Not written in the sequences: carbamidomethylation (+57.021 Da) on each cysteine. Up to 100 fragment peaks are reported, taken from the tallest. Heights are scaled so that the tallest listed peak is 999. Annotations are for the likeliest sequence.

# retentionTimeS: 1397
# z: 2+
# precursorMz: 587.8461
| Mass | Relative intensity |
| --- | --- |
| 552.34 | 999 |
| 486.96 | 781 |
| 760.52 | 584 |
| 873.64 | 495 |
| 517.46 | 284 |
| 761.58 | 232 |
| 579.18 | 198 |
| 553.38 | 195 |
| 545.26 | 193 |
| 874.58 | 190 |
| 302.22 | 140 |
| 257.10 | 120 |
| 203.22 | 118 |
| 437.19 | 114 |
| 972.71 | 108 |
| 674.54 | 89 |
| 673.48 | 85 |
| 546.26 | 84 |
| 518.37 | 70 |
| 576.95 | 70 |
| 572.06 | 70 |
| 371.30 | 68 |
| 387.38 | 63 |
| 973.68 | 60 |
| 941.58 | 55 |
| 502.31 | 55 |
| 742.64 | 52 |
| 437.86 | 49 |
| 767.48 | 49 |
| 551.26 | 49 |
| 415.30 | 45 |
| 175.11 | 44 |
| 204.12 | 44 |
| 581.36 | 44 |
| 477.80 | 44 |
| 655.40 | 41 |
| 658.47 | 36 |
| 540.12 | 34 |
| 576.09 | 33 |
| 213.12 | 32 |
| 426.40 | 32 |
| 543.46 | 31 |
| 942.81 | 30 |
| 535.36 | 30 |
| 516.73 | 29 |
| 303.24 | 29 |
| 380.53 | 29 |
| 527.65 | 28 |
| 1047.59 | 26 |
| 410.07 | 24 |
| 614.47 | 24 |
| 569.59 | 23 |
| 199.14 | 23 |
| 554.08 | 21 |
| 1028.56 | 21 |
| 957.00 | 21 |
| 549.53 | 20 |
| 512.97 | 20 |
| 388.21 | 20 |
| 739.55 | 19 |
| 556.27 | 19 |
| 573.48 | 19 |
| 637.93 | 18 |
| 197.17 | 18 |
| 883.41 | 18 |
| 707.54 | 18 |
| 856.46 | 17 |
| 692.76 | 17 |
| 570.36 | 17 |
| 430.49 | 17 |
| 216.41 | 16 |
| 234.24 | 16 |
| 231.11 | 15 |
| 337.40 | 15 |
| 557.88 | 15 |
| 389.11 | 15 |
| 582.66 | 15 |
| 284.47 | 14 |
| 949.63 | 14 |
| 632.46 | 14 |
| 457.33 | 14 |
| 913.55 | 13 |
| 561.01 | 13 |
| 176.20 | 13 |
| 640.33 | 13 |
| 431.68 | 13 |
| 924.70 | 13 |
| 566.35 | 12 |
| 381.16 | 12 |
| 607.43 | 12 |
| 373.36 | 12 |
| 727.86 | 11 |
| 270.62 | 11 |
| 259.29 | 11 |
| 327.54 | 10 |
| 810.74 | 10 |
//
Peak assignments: [(545.26, "y5"), (673.48, "y6 +K"), (760.52, "y7 +S"), (873.64, "y8 +I"), (437.19, "y8²⁺"), (972.71, "y9 +V"), (486.96, "y9²⁺"), (552.34, "y10²⁺ +M"), (203.22, "b2 +AM"), (302.22, "b3 +V"), (415.30, "b4 +I"), (502.31, "b5 +S"), (941.58, "b9"), (1028.56, "b10 +S"), (655.40, "y6-H2O"), (175.11, "a2"), (387.38, "a4"), (579.18, "precursor-H2O²⁺"), (546.26, "y5 isotope"), (761.58, "y7 isotope"), (874.58, "y8 isotope"), (973.68, "y9 isotope")]
Potential peptides:
1. AMVISKPTISK (0.99)
Mods: none
Mass error: -1.3 ppm
Share of listed intensity explained: 66%

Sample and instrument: Sample source (organism): Eubacterium limosum. Experimental condition: strain: ATCC 8486; genome: CP019962.1; material: cells; treatment: gamma-butyrobetaine as growth substrate; dose: 50 mM; medium: defined anaerobic low salt medium. Digestion enzyme: trypsin. The spectra were recorded on Orbitrap Fusion. Fragment m/z values are accurate only to about 0.5.